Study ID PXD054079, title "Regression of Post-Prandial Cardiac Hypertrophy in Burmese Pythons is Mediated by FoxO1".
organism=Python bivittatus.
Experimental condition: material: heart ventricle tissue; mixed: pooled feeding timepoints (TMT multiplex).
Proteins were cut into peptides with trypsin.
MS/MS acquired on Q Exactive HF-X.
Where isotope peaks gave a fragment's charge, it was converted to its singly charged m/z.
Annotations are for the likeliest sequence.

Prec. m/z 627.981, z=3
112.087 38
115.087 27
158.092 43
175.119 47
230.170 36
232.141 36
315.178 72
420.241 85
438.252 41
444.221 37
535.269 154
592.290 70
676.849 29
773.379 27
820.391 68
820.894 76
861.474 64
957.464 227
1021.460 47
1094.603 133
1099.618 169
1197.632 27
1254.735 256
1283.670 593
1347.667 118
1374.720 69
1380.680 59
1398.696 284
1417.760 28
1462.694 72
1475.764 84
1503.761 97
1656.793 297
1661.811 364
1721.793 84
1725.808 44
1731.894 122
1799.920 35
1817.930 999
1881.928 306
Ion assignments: 175.12 [y1 +R]; 232.14 [y2 +G]; 1021.46 [y9]; 1347.67 [y12 +GIR]; 1462.69 [y13 +N(deam)]; 420.24 [b1 +(tmtpro)-D]; 535.27 [b2 +N(deam)]; 592.29 [b3 +G]; 861.47 [b5 +IR]; 1374.72 [b10]; 1503.76 [b11 +E]; 158.09 [y1-NH3]; 315.18 [y3-CH4SO]; 444.22 [y4-CH4SO]; 773.38 [y7-CH4SO]; 957.46 [y9-CH4SO]; 1283.67 [y12-CH4SO]; 1398.70 [y13-CH4SO]; 1475.76 [a11]; 1881.93 [precursor]; 112.09 [immonium R-NH3]
Best candidate: (tmtpro)-DN(deam)GIRPSSLEEM(ox)GR
How sure: almost certain
Mods: a TMTpro tag on the N-terminus, deamidation on N2 and oxidation on M12; Formula: C70[13C]7H129N21[15N]2O29S; Matched intensity: 47%; Cleavages seen: 8 of 13; Taxon: Python bivittatus; Measured neutral mass: 1880.921 Da